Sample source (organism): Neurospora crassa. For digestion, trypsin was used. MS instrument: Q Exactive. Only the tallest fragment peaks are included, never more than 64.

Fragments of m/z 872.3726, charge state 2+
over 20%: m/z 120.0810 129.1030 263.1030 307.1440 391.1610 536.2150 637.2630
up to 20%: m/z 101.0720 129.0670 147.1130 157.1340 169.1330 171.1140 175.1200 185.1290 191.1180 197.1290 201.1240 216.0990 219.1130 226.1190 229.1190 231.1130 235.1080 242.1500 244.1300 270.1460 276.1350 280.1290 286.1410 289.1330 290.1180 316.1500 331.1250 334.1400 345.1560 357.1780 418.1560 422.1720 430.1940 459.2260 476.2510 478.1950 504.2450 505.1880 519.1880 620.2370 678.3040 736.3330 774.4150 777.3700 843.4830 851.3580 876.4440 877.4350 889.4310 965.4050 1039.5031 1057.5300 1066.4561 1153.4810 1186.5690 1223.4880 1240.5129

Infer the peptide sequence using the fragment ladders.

Precursor: m/z 872.3726; charge: 2+; neutral mass: 1742.731 Da.

y-ion ladder, read starting at the C-terminus, from H2O plus a proton (19.018):
y1 147.1130: +128.0952 = K
y2 307.1440: +160.0310 = C(+57.02)
y3 422.1720: +115.0280 = D
y4 536.2150: +114.0430 = N
y5 637.2630: +101.0480 = T
y6 736.3330: +99.0700 = V
y7 851.3580: +115.0250 = D
y8 965.4050: +114.0470 = N
y9 1066.4561: +101.0511 = T
y10 1153.4810: +87.0249 = S
y11 1240.5129: +87.0319 = S
Step from the last y ion to MH+: 503.23 = a gap that this step does not resolve

Reading from the N-terminal end, the b series starts at a proton (1.007):
b ion 129.0670: +128.0597 = a gap (could be Q, or A + G, in either order)
b ion 276.1350: +147.0680 = F
b ion 391.1610: +115.0260 = D
b ion 504.2450: +113.0840 = L/I
b ion 678.3040: +174.0590 = a mass that would fit S + S

Putting the steps together: <gap 128.0597>FDLSSTNDVTNDC[+57.0215]K. This is not a full sequence. Mass does not tell L from I, so L stands for either.

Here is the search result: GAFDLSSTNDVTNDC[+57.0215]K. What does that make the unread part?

128.0597: GA, 128.059 by calculation
Total: 1742.742 Da calculated, 1742.731 Da from the precursor.

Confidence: strong
Peak assignments: [(101.07, "a(2)"), (120.08, "Imm-F"), (129.07, "b(2)"), (129.10, "y(1)-H2O"), (147.11, "y(1)"), (191.12, "internal AF-CO"), (201.12, "internal LS"), (216.10, "internal TN"), (219.11, "internal AF"), (229.12, "internal DL"), (235.11, "internal FD-CO"), (263.10, "internal FD"), (276.14, "b(3)"), (289.13, "y(2)-H2O"), (290.12, "y(2)-NH3"), (307.14, "y(2)"), (316.15, "internal DLS"), (331.13, "internal TND"), (334.14, "internal AFD"), (391.16, "b(4)"), (418.16, "internal STND"), (422.17, "y(3)"), (430.19, "internal TNDV"), (476.25, "a(5)"), (504.25, "b(5)"), (519.19, "y(4)-NH3"), (536.22, "y(4)"), (620.24, "y(5)-NH3"), (637.26, "y(5)"), (678.30, "b(7)"), (736.33, "y(6)"), (851.36, "y(7)"), (965.41, "y(8)"), (1066.46, "y(9)"), (1153.48, "y(10)"), (1223.49, "y(11)-NH3"), (1240.51, "y(11)")]